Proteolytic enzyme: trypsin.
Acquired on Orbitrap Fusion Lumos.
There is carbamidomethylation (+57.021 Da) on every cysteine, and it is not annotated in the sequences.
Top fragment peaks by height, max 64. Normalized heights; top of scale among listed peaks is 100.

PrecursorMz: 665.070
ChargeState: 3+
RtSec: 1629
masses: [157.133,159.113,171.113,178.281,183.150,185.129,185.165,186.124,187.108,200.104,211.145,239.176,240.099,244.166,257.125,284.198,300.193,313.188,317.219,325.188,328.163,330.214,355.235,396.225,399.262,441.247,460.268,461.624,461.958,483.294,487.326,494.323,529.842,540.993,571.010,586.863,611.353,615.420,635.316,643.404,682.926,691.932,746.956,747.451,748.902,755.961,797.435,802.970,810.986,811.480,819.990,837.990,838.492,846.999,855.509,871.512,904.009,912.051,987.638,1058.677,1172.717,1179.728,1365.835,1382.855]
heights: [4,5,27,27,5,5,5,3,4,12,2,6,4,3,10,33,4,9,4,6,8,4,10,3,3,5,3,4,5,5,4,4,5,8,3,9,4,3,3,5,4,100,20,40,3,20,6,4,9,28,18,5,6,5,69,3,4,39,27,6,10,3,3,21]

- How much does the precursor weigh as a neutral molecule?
  1992.188 Da. Working: subtract the proton mass 1.00728 from the m/z, then multiply by 3.

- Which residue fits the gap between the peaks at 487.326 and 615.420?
  Measured gap 128.094 versus residue mass 128.095: a match to lysine (K).

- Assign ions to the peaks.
  691.932 y13(2+) | 855.509 y16(2+) | 747.451 y14-NH3(2+) | 912.051 y17(2+) | 284.198 b3 | 811.480 y15-NH3(2+) | 987.638 y9 | 171.113 b2 | 1382.855 y13 | 755.961 y14(2+) | 819.990 y15(2+) | 200.104 internal AQ | 1172.717 y11 | 257.125 internal QQ | 355.235 b4 | 313.188 internal IAQ | 586.863 y11(2+) | 328.163 internal AQQ | 325.188 internal PIN | 1058.677 y10 | 183.150 internal PI-CO | 159.113 y3(2+) | 529.842 y10(2+) | 846.999 y16-NH3(2+) | 185.129 internal IA | 643.404 y12(2+) | 483.294 b5 | 441.247 internal IAQQ | 317.219 y3 | 494.323 y9(2+) | 611.353 b6 | 187.108 y2-NH3 | 487.326 y5 | 157.133 internal IA-CO | 300.193 y3-NH3 | 396.225 internal PINA | 615.420 y6 | 244.166 y5(2+) | 186.124 y2-H2O | 1365.835 y13-NH3 | 211.145 internal PI

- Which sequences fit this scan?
  AVIAQQPINAPFKKGILGK (confident)

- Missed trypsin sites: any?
  Missed cleavage count: 2; located after K13 and K14.

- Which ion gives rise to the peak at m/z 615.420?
  m/z 615.420 is due to y6, that is, the last 6 residues (KGILGK), charge 1+.

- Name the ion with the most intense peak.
  Peak at m/z 691.932, assigned y13(2+): the last 13 residues (PINAPFKKGILGK), charge 2+.